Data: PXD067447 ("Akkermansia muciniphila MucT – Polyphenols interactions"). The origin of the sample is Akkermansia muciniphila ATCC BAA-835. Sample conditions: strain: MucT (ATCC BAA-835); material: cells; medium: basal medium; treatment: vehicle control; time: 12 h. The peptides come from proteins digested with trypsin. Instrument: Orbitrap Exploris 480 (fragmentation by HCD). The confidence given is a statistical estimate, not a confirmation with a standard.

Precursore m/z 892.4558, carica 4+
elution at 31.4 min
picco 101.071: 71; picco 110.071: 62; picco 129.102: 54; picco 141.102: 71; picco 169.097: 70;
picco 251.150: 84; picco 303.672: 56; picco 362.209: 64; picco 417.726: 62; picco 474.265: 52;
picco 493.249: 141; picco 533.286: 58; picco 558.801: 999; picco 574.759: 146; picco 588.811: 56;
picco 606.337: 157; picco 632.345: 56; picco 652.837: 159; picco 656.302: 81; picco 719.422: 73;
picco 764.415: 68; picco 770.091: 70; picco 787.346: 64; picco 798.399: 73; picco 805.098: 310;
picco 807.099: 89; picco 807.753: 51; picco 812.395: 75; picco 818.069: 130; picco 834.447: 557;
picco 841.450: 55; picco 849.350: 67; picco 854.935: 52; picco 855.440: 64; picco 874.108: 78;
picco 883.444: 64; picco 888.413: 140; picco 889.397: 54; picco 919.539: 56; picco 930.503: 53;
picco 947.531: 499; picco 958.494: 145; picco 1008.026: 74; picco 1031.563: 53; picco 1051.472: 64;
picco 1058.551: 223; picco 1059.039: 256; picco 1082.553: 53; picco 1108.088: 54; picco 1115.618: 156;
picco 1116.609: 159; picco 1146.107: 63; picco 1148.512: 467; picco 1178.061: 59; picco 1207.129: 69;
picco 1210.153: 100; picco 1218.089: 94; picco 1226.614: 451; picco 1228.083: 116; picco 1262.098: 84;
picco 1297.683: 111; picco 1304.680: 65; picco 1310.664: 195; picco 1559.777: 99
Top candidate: HLNQLLDLPAPGGTHRIEVTQQPYTMYMSQK
Probability: 99%
Also possible: none
Monoisotopic mass: 3565.7810 Da
Protein match: Trypsin-like protein serine protease typically periplasmic contain C-terminal PDZ domain-like protein (Amuc_0670, B2UPX2)
Residues: 476-506
Annotated peaks: y3 362.209; y5 656.302; y6 787.346; y8 1051.472; y9 1148.512; y9^2 574.759; y20^2 1178.061; y21^3 818.069; y22^2 1262.098; y23^3 874.108; b2 251.150; b4 493.249; b5 606.337; b5^2 303.672; b6 719.422; b7 834.447; b7^2 417.726; b8 947.531; b8^2 474.265; b10 1115.618; b19^2 1031.563; b21^2 1146.107; b21^3 764.415; b22^2 1210.153; b22^3 807.099; y1-18 129.102; y21-17^2 1218.089; b8-17 930.503; a8 919.539; PA-28 internal 141.102; PA internal 169.097; immonium Q 101.071; immonium H 110.071